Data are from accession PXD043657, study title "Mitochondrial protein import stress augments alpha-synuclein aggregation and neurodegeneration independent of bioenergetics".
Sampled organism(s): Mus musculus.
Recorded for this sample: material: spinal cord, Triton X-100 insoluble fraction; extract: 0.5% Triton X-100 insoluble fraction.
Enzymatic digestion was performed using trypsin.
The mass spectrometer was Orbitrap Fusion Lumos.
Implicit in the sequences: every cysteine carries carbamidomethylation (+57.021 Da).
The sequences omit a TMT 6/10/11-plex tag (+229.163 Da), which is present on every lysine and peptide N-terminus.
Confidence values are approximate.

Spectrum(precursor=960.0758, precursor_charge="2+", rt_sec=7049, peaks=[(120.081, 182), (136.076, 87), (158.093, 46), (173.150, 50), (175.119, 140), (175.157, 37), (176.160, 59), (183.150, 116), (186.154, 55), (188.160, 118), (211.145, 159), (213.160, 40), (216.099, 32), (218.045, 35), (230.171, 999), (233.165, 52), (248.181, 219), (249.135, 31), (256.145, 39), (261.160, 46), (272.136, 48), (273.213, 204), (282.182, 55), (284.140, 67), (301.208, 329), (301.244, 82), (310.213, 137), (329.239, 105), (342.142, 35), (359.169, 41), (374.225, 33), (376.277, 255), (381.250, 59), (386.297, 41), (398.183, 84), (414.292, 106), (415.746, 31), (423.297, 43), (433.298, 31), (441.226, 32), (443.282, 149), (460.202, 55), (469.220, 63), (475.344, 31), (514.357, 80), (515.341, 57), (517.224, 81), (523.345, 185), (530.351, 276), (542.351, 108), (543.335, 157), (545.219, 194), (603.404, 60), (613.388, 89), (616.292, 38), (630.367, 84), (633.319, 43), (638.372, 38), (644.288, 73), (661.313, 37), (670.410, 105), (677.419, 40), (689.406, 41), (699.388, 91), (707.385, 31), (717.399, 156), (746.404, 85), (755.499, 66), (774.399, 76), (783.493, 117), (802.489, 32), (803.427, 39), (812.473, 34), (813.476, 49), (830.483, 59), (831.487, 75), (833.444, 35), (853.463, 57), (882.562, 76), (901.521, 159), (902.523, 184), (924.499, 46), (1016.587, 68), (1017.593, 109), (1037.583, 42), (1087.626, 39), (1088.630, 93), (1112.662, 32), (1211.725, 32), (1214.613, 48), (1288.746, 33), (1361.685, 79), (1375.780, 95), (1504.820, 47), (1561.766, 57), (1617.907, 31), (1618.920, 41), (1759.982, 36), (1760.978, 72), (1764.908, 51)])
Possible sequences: {"VNVAGLVLAGSADFK": "very strong"}
PTMs: only the fixed ones
Molecular formula: C82[13C]8H149N19[15N]2O24
Precursor error: +4.0 ppm
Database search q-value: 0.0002
Taxon: Mus musculus
Neutral mass: 1918.137 Da
Order taken from the database: G10-A12
Annotation:
120.08	imm(F)
216.10	int AGS
230.17	cleaved tag
301.24	a1
329.24	b1
376.28	y1
443.28	b2
514.36	a3
523.35	y2
542.35	b3
613.39	b4
638.37	y3
670.41	b5
689.41	y12 2+
755.50	a6
783.49	b6
853.46	y6
882.56	b7
924.50	y7
1037.58	y8
1288.75	y11-H2O
Another precursor seems to contribute: ALESSIAPIVIFASNR [z=2] - y1 175.12, b2 414.29, b3 543.34, b4 630.37, y6 707.39, b5 717.40, b6 830.48, b7 901.52, y9 1016.59, y10 1087.63